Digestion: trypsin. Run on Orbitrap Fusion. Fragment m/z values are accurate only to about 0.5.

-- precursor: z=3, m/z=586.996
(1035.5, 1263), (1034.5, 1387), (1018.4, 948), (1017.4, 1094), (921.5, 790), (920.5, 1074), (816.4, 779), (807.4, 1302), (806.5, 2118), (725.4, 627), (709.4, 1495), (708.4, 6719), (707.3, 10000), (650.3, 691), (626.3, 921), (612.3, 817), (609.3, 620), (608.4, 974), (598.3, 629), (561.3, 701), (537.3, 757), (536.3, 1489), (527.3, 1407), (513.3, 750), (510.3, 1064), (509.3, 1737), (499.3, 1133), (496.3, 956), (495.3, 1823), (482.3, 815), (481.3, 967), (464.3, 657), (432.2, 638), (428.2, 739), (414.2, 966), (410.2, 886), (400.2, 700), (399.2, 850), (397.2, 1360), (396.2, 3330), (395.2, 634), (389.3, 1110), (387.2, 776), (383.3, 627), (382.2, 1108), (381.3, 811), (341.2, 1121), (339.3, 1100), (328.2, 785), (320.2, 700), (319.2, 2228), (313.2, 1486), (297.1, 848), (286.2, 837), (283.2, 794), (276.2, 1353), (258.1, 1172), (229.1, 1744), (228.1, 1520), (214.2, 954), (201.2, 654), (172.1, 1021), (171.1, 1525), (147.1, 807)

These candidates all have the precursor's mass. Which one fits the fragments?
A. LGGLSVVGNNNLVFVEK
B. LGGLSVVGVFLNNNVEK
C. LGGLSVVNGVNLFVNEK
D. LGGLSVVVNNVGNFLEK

Choice D, LGGLSVVVNNVGNFLEK. Match counts for b and y ions: 8 for A, 8 for B, 11 for C and 16 for D.

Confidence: secure, 99%
Ion assignments: {"y1": 147.1, "y2": 276.2, "y3": 389.3, "y4": 536.3, "y5": 650.3, "y6": 707.3, "y7": 806.5, "y8": 920.5, "y9": 1034.5, "b2": 171.1, "b3": 228.1, "b4": 341.2, "b5": 428.2, "b7": 626.3, "b8": 725.4, "b13++": 612.3, "y2-H2O": 258.1, "b5-H2O": 410.2, "a4": 313.2, "a6": 499.3, "b6 or b11++": 527.3, "y7 isotope": 807.4, "y8 isotope": 921.5}